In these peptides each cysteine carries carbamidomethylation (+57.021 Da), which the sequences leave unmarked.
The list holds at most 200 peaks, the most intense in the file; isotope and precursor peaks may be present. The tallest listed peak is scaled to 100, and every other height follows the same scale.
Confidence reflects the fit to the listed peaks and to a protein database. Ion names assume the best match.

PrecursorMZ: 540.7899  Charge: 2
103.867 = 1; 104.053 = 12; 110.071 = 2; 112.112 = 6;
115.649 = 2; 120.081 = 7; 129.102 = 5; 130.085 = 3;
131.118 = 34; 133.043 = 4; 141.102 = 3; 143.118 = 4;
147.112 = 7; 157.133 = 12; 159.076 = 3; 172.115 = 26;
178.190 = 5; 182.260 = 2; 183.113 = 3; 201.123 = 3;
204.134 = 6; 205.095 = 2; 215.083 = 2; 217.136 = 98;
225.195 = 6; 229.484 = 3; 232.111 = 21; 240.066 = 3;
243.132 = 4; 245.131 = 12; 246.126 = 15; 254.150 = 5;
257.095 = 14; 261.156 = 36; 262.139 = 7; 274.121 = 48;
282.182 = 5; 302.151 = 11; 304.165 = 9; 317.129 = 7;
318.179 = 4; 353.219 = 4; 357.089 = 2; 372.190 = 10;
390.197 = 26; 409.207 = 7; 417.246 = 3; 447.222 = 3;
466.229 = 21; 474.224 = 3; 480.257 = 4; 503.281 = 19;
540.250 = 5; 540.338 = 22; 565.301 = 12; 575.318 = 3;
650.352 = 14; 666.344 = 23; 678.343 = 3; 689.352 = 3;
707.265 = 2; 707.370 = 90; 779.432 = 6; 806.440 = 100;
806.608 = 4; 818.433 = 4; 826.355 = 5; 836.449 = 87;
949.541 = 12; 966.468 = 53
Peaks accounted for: y1 147.112, y2 262.139, y3 409.207, y4 466.229, y5 565.301, y6 666.344, y7 779.432, y8 836.449, y9 949.541, b2 245.131, b3 302.151, y1-H2O 129.102, y1-NH3 130.085, y8-H2O 818.433, a2 217.136, internal VGF 304.165, Imm-M 104.053, Imm-F 120.081
Proposed peptide: MIGLTVGFDK (confident, 99%)
Modifications: none
Formula: C49H81N11O14S
Theoretical neutral mass: 1079.5685 Da
Mass error: -3.0 ppm
Explained intensity: 34%
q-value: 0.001
Measured neutral mass: 1079.565 Da
Order taken from the database: none

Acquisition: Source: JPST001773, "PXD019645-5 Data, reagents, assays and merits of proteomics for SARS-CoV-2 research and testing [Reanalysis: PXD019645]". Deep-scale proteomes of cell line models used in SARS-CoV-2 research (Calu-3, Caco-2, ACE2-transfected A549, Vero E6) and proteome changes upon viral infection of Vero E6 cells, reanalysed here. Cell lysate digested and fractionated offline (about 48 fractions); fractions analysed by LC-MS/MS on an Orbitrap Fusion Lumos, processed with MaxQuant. Enzymatic digestion was performed using trypsin. Instrument | Orbitrap Fusion Lumos.